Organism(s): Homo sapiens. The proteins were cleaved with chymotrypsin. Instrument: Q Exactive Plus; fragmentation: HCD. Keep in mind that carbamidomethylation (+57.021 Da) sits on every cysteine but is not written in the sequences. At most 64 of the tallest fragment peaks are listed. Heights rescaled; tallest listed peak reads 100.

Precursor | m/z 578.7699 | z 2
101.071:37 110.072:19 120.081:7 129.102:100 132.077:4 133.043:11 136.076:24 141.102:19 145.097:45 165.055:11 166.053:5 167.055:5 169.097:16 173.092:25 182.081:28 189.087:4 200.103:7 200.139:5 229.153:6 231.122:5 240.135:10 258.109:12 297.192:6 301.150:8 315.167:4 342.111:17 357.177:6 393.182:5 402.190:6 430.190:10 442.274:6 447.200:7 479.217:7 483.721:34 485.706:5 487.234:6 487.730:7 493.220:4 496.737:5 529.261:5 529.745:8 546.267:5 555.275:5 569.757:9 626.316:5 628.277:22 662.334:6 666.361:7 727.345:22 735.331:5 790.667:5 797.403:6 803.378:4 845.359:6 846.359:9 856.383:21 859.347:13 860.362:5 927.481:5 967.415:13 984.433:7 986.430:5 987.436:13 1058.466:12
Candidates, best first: {"TAQEVKSACY": 0.99}
Modifications: only the fixed ones | Precursor error: +1.9 ppm | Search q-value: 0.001 | Protein: LETM1 domain-containing protein 1 (LETMD1, Q6P1Q0) | Organism: Homo sapiens | Neutral mass: 1155.525 Da
Fragment ions:
145.097	a2+
101.071	immonium Q
483.721	y8-H2O++
182.081	y1+
173.092	b2+
136.076	immonium Y
628.277	y5+
727.345	y6+
856.383	y7+
342.111	y2+
967.415	y8-NH3+
133.043	immonium C(cam)
430.190	b4+
569.757	parent-H2O++
301.150	b3+
447.200	int(KSAC)
984.433	y8+
357.177	int(QEV)
797.403	b8-H2O+
529.261	b5+